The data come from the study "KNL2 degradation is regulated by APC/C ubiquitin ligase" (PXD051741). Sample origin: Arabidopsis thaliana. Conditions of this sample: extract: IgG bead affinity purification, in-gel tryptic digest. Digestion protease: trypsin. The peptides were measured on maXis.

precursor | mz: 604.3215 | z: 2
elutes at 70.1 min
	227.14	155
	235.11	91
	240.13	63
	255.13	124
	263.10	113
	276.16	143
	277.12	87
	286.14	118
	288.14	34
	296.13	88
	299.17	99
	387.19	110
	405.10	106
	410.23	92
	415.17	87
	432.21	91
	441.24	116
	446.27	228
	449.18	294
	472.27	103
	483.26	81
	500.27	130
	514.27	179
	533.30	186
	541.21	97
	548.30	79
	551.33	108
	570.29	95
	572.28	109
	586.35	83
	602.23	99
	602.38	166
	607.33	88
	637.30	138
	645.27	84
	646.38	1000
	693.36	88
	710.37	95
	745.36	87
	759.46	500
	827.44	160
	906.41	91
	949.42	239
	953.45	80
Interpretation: DFWLLSAVEK
Probability: 0.99
Monoisotopic mass: 1206.6285 Da
Error: -0.0 ppm
Cleavages seen: 6 of 9
Precursor neutral mass: 1206.628 Da
Order not fixed by the main ion series: D1-F2, A7-V8, E9-K10
Labelled peaks:
m/z 235.11: a2
m/z 263.10: b2
m/z 276.16: y2
m/z 387.19: int(SAVE)
m/z 446.27: y4
m/z 449.18: b3
m/z 533.30: y5
m/z 646.38: y6
m/z 759.46: y7